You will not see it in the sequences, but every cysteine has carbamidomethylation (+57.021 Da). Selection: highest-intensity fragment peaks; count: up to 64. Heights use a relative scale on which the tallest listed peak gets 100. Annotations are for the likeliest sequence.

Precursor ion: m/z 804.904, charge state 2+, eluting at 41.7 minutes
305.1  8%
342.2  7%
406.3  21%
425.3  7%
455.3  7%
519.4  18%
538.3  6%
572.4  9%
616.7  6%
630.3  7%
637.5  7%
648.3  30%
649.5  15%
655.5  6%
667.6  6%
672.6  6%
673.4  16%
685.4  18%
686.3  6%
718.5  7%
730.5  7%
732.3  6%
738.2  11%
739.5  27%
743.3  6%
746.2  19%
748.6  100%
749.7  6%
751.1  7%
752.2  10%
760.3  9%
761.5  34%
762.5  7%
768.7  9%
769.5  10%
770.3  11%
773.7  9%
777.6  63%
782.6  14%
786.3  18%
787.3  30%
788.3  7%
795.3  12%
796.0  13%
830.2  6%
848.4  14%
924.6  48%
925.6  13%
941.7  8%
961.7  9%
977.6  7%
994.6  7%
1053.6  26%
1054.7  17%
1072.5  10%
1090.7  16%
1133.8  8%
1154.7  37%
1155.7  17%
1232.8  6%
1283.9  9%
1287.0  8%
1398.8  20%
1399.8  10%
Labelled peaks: -
Peptide call: unknown

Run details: Material from Bacillus subtilis subsp. subtilis str. 168 was analysed. Conditions of this sample: strain: 168 trp+; material: cells (intracellular proteins); extract: Lys-C digest; method: LTQ Orbitrap Elite, CID. How were the ions fragmented? By CID. Fragments were measured at unit resolution, so match them within 0.5 m/z.